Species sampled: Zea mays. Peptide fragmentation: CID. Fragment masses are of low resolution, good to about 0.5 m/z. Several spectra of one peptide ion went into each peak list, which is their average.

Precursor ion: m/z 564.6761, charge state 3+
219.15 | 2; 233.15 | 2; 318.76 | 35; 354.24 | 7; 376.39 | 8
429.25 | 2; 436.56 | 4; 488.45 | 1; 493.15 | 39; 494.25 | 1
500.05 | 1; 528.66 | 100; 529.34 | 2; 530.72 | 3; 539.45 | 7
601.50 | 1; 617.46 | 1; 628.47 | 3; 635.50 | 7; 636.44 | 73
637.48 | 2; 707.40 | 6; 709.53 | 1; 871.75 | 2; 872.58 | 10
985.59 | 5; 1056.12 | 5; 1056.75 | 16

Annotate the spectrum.
376.39 → y1
539.45 → y2
636.44 → y3
318.76 → y3²⁺
529.34 → b3
628.47 → b4
872.58 → b6
985.59 → b7
493.15 → b7²⁺
1056.75 → b8
528.66 → b8²⁺
637.48 → y3 13C

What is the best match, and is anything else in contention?
[TMT6plex]-IADVPFLAPYK[TMT6plex] (prob. 99%)

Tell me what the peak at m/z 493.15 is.
Identity of m/z 493.15: b7²⁺ - the first 7 residues (IADVPFL), charge 2+.

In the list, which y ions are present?
y1, y2 and y3.

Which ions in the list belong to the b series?
b3, b4, b6, b7 and b8.